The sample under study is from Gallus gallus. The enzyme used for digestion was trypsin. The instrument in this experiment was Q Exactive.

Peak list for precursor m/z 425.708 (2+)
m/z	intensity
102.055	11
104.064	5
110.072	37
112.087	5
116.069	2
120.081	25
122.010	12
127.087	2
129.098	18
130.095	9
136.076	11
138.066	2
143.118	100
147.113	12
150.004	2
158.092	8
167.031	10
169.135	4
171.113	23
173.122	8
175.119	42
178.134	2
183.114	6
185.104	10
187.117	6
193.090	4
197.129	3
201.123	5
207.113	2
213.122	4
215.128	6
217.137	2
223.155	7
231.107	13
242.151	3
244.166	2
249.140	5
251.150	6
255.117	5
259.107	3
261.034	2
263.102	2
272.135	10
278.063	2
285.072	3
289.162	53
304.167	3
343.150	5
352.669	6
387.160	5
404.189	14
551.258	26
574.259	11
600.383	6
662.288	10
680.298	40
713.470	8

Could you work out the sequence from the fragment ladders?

Given a precursor m/z of 425.708 and a charge of 2+, the neutral mass equals 849.401 Da.

y series read C-terminus first; origin at water plus a proton (19.018):
y1 175.119: +156.101 = R
y2 289.162: +114.043 = N
y3 404.189: +115.027 = D
y4 551.258: +147.069 = F
y5 680.298: +129.040 = E
Remaining mass between the last y ion and MH+: 170.11 = maybe A + V, or G + L/I; order not shown

That gives <170.11>EFDNR; these steps do not settle the rest.

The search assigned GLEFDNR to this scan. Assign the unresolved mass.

170.11: GL, 170.106 by calculation
Whole peptide: calculated 849.398 Da, measured 849.401.

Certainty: high
Fragment ions: 102.055 -> imm. E | 112.087 -> imm. R-17 | 120.081 -> imm. F | 143.118 -> a2 | 158.092 -> y1-17 | 171.113 -> b2 | 175.119 -> y1 | 263.102 -> int(FD) | 272.135 -> y2-17 | 289.162 -> y2 | 387.160 -> y3-17 | 404.189 -> y3 | 551.258 -> y4 | 662.288 -> y5-18 | 680.298 -> y5